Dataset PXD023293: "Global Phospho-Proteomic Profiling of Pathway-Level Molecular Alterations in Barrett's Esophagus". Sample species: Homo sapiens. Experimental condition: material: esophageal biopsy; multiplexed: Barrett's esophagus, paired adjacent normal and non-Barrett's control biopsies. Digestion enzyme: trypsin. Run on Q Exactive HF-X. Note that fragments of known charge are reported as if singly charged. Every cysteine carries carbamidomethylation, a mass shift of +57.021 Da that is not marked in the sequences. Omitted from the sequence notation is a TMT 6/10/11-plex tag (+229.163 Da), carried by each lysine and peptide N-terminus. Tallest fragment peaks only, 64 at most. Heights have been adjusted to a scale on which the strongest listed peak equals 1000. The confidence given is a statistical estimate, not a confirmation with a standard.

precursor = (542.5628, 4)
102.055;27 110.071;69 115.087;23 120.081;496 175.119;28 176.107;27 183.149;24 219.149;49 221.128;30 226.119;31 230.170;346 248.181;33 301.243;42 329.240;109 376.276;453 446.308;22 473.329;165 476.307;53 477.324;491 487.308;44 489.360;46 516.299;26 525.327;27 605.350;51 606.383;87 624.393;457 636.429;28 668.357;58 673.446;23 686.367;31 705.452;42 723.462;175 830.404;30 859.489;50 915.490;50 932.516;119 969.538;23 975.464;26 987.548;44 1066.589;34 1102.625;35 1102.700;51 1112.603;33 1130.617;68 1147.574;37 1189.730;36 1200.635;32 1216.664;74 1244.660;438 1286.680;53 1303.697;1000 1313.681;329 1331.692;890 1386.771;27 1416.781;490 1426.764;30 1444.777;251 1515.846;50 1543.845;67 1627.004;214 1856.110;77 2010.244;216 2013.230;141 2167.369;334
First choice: VFEGNRPTNSIVFTK (very strong, 99%)
Modifications: only the fixed ones
Chemical formula: C93[13C]8H161N23[15N]2O27
Calculated mass: 2166.2203 Da
Intensity explained: 75%
Bonds covered: 11 of 14
Precursor neutral mass: 2166.222 Da
What each peak is:
102.06	E immonium
120.08	F immonium
230.17	whole tag
301.24	a_1
329.24	b_1
376.28	y_1
476.31	b_2
477.32	y_2
605.35	b_3
606.38	y_3-H2O
624.39	y_3
705.45	y_4-H2O
723.46	y_4
915.49	b_6-NH3
932.52	b_6
1102.63	a_8
1112.60	b_8-H2O
1130.62	b_8
1216.66	a_9
1244.66	b_9
1303.70	a_10
1313.68	b_10-H2O
1331.69	b_10
1416.78	a_11
1426.76	b_11-H2O
1444.78	b_11
1515.85	a_12
1543.85	b_12